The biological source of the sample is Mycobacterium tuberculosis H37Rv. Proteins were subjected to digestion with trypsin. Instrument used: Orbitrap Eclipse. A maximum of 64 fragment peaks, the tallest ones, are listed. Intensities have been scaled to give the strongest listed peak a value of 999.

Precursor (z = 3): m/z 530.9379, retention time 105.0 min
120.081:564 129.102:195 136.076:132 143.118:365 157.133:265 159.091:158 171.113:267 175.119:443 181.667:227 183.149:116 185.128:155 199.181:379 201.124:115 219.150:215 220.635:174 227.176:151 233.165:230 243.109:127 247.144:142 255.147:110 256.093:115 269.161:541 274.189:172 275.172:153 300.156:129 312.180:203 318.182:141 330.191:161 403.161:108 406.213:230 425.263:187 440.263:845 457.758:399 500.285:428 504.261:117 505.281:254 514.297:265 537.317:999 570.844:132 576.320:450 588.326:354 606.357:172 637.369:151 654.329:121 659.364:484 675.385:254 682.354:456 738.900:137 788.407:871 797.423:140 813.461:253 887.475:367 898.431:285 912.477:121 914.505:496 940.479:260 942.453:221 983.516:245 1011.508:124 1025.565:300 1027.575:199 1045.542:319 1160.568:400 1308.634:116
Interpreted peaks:
* 275.172 = y3
* 406.213 = y4
* 505.281 = y5
* 576.320 = y6
* 675.385 = y7
* 247.144 = b2
* 318.182 = b3
* 504.261 = b4
* 129.102 = y1-H2O
* 201.124 = y2-NH3
* 219.150 = a2
* 120.081 = imm(F)
* 159.091 = imm(W)
ID: VFAWPDAEVAVMGAK
Probability correct: 0.99
Molecular formula: C74H111N17O20S
Error: +0.4 ppm
Source protein: Biotin-dependent acetyl-/propionyl-coenzyme A carboxylase beta6 subunit (accD6, P9WQH5)
Protein positions: 381-395
Species: Mycobacterium tuberculosis
Neutral mass: 1589.792 Da
Looks chimeric with: VAIFDGTVEAYLHR/3 at m/z 530.95, with b2 171.113, y1 175.119, y2 312.180, y3 425.263, y4 588.326, y5 659.364, y6 788.407, y7 887.475, y9 1045.542, y10 1160.568